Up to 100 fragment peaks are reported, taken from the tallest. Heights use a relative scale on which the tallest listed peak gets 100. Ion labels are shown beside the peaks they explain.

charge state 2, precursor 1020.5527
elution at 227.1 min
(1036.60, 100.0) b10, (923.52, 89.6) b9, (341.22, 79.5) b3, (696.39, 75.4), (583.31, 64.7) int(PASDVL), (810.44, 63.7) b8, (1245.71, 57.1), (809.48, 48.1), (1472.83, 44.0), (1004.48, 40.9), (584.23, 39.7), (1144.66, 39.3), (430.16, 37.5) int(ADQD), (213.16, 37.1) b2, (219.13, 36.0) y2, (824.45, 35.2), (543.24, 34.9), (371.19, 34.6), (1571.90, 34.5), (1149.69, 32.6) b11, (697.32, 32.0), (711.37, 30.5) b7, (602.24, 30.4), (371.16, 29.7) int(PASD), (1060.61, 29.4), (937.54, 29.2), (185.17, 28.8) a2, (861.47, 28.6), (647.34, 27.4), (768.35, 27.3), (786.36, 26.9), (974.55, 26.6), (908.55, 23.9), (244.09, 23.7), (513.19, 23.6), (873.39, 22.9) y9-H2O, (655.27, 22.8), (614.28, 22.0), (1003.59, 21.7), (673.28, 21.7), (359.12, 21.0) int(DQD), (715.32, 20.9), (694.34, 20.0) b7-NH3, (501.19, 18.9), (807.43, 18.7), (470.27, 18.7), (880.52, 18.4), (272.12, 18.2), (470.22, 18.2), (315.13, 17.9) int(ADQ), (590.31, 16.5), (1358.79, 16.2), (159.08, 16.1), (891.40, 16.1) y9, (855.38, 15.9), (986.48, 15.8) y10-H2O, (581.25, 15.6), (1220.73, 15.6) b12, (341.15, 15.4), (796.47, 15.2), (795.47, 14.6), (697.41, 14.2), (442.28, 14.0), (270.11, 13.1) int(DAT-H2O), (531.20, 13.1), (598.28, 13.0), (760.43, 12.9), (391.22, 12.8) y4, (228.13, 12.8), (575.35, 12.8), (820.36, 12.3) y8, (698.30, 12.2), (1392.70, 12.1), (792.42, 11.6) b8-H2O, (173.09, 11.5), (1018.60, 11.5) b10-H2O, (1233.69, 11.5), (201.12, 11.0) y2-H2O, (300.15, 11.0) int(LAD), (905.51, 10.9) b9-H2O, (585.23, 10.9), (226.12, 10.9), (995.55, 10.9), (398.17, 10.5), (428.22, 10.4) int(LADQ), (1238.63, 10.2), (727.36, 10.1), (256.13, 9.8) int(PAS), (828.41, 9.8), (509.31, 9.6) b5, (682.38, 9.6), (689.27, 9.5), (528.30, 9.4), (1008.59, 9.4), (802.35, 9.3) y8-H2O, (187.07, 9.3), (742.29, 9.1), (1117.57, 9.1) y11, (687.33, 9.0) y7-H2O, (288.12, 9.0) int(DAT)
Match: LVQPASDVLILADQDATASL
How sure: firm, 99%
Modified residues: none; Molecular formula: C89H150N22O32; Explained intensity: 39%; Cleavages seen: 11 of 19; Neutral mass: 2039.091 Da; Order taken from the database: L1-V2, P4-A5, S6-D7, D13-A16, T17-A18, S19-L20
Probably mixed in: VVDGVVNLTGLLTLGSGEGLK, 2+, precursor 1021.09. Ions: b4 371.19, y6 590.31, y7 647.34, y9 861.47, y10 974.55, y12 1144.66, y13 1245.71, y14 1358.79, y15 1472.83, y16 1571.90

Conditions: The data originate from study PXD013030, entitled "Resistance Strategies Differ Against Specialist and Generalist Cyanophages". The sample: organism: Synechococcus; treatment: cyanophage infection. The digesting enzyme was trypsin. Precursors were fragmented using HCD; instrument: Q Exactive.